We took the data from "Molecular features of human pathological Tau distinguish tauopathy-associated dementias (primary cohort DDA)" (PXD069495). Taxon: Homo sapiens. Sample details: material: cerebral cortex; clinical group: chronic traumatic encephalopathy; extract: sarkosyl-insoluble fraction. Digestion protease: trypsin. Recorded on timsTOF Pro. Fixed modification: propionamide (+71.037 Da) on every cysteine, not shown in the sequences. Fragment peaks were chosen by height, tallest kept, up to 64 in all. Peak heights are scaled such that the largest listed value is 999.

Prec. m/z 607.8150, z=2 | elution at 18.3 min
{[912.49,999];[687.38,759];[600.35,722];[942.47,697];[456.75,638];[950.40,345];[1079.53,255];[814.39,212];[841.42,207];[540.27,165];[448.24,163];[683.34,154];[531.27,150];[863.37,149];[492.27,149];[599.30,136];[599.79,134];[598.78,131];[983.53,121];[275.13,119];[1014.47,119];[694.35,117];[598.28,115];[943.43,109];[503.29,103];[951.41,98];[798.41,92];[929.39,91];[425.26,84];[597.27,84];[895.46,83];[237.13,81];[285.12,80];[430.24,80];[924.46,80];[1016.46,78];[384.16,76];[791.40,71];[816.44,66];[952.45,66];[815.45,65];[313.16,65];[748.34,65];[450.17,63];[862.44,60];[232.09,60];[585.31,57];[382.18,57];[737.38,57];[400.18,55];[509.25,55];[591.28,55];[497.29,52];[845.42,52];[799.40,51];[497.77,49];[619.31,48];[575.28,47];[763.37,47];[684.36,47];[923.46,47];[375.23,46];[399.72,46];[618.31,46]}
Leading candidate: SGSAPQSPGASIR
Estimated confidence: 99%
Mass error: +8.5 ppm | Share of listed intensity explained: 47% | Bond coverage: 7 of 12 | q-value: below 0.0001 | Protein: Neogenin (NEO1, Q92859) | Taxon: Homo sapiens | Observed mass: 1213.615 Da | Order not shown by the fragments: S1-S3, G9-A10, S11-R13
Ion assignments: 232.09 is b3+, 285.12 is b4-H2O+, 375.23 is y3+, 382.18 is b5-H2O+, 400.18 is b5+, 448.24 is y9-NH3++, 456.75 is y9++, 492.27 is y10++, 503.29 is y5+, 597.27 is b7-H2O+, 599.30 is precursor-NH3++, 600.35 is y6+, 687.38 is y7+, 798.41 is y8-NH3+, 815.45 is y8+, 895.46 is y9-NH3+, 912.49 is y9+, 983.53 is y10+